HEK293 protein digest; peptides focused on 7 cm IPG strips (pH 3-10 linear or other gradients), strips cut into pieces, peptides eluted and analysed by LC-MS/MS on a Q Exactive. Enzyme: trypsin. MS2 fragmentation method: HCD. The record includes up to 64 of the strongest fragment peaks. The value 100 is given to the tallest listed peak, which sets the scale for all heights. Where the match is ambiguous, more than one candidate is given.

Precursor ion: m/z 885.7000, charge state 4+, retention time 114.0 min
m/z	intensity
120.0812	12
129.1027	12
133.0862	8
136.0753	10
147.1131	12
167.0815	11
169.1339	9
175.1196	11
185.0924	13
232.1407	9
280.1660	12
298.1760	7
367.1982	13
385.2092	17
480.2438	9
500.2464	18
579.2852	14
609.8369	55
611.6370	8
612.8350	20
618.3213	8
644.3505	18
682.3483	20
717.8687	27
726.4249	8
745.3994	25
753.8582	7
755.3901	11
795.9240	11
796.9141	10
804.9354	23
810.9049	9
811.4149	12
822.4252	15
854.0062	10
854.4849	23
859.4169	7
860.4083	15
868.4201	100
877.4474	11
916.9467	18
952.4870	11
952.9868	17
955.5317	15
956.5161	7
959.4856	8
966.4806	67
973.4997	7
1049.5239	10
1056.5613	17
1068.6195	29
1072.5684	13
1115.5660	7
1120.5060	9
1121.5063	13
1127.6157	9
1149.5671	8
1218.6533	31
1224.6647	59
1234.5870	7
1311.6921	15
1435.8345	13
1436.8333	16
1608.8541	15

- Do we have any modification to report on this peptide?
  No modification to report.

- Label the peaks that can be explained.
  129.10 is y1-H2O+; 136.08 is immonium Y; 147.11 is y1+; 167.08 is int PS-H2O; 185.09 is int PS; 280.17 is int PSL-H2O; 298.18 is int PSL; 385.21 is int PSLS; 480.24 is b8++; 500.25 is y4+; 579.29 is b14+++; 611.64 is b15+++; 612.84 is y12++; 618.32 is b10++; 682.35 is b11++; 717.87 is b12++; 726.42 is y6+; 795.92 is y16-H2O++; 804.94 is y16++; 810.90 is b13++; 822.43 is b7+; 854.48 is y8+; 859.42 is b14-H2O++; 868.42 is b14++; 916.95 is b15++; 952.49 is y26+++; 955.53 is y9+; 959.49 is b8+; 966.48 is b16++; 1049.52 is b18-H2O++; 1056.56 is y10+; 1072.57 is b9+; 1127.62 is y11+; 1149.57 is b20-H2O++; 1224.66 is y12+; 1311.69 is y13+; 1608.85 is y16+

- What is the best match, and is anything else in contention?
  RENIATHHLYQAWDPVPSLSPATTGALISHEK
Reliability: fairly high

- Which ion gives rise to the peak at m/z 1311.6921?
  m/z 1311.6921 is labelled y13+, which refers to the last 13 residues (SPATTGALISHEK), charge 1+.

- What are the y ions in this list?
  y1, y4, y6, y8, y9, y10, y11, y12, y13, y16 and y26.

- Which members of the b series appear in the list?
  b7, b8, b9, b10, b11, b12, b13, b14, b15 and b16.

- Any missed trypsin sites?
  Missed cleavage count: 1; located after R1.